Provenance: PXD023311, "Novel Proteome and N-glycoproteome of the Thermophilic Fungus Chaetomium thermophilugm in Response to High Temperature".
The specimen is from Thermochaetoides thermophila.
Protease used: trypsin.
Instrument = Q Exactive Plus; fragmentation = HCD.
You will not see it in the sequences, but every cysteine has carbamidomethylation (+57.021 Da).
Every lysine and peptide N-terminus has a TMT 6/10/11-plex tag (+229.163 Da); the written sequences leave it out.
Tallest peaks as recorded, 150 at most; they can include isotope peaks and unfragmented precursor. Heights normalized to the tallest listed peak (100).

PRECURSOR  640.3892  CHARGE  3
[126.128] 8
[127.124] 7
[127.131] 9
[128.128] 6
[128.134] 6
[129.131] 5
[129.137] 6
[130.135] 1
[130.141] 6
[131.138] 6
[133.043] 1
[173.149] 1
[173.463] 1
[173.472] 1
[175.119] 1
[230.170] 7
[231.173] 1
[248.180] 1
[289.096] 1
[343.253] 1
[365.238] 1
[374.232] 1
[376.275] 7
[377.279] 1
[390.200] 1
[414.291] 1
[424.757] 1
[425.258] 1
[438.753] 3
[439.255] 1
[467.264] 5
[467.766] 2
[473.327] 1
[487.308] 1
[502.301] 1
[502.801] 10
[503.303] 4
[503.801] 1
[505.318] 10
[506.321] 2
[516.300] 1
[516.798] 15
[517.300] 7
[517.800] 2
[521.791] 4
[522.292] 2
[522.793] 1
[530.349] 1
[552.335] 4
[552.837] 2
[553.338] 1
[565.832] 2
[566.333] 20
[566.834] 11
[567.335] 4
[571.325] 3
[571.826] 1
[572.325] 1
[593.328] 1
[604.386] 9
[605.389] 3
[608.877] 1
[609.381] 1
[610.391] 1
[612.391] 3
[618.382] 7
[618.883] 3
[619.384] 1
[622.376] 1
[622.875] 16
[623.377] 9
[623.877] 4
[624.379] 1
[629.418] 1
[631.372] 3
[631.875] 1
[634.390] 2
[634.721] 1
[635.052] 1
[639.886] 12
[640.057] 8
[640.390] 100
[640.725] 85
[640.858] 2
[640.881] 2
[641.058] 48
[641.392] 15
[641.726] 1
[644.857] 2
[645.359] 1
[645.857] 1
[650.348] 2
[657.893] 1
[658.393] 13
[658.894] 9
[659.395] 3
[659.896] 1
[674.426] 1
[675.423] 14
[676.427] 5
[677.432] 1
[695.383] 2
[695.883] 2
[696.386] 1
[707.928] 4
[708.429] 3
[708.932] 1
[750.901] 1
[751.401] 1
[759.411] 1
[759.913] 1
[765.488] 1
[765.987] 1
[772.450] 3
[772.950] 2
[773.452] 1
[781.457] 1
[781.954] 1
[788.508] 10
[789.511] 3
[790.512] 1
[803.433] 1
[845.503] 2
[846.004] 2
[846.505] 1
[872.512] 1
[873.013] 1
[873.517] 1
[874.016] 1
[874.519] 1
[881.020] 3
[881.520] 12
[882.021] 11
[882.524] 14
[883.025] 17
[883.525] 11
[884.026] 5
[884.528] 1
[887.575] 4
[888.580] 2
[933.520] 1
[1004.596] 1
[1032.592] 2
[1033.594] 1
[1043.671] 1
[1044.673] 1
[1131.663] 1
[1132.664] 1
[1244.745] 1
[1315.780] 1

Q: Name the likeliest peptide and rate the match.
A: CKEGVVLAVEK
Confidence in the match: 0.99

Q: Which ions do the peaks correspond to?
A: {"126.128": "reporter ion", "127.124": "reporter ion", "127.131": "reporter ion", "128.128": "reporter ion", "128.134": "reporter ion", "129.131": "reporter ion", "129.137": "reporter ion", "130.135": "reporter ion", "130.141": "reporter ion", "131.138": "reporter ion", "133.043": "C(cam) immonium", "230.170": "tag ion", "231.173": "tag ion isotope", "374.232": "b(2)^2", "376.275": "y(1)", "377.279": "y(1) isotope", "390.200": "b(1)", "438.753": "b(3)^2", "439.255": "b(3)^2 isotope", "467.264": "b(4)^2", "467.766": "b(4)^2 isotope", "487.308": "y(2)-18", "505.318": "y(2)", "506.321": "y(2) isotope", "516.798": "b(5)^2", "517.300": "b(5)^2 isotope", "517.800": "b(5)^2 2nd isotope", "566.333": "b(6)^2", "566.834": "b(6)^2 isotope", "567.335": "b(6)^2 2nd isotope", "604.386": "y(3)", "605.389": "y(3) isotope", "622.875": "b(7)^2", "623.377": "b(7)^2 isotope", "623.877": "b(7)^2 2nd isotope", "624.379": "b(7)^2 3rd isotope", "634.390": "p-18^3", "634.721": "p-18^3 isotope", "635.052": "p-18^3 2nd isotope", "640.390": "p^3", "640.725": "p^3 isotope", "641.058": "p^3 2nd isotope", "641.392": "p^3 3rd isotope", "658.393": "b(8)^2", "658.894": "b(8)^2 isotope", "659.395": "b(8)^2 2nd isotope", "659.896": "b(8)^2 3rd isotope", "675.423": "y(4)", "676.427": "y(4) isotope", "677.432": "y(4) 2nd isotope", "707.928": "b(9)^2", "708.429": "b(9)^2 isotope", "708.932": "b(9)^2 2nd isotope", "765.488": "y(10)^2", "765.987": "y(10)^2 isotope", "772.450": "b(10)^2", "772.950": "b(10)^2 isotope", "773.452": "b(10)^2 2nd isotope", "788.508": "y(5)", "789.511": "y(5) isotope", "790.512": "y(5) 2nd isotope", "887.575": "y(6)", "888.580": "y(6) isotope", "933.520": "b(4)", "1004.596": "a(5)", "1032.592": "b(5)", "1033.594": "b(5) isotope", "1043.671": "y(8)", "1044.673": "y(8) isotope", "1131.663": "b(6)", "1132.664": "b(6) isotope", "1244.745": "b(7)", "1315.780": "b(8)"}

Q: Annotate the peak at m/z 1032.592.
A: That peak, m/z 1032.592, is b(5): the first 5 residues (CKEGV), charge 1+.

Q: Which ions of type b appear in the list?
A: b1, b2, b3, b4, b5, b6, b7, b8, b9 and b10.

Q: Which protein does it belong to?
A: Proteasome subunit alpha type (CTHT_0059300, G0SD84, Chaetomium thermophilum), residues 42 to 52.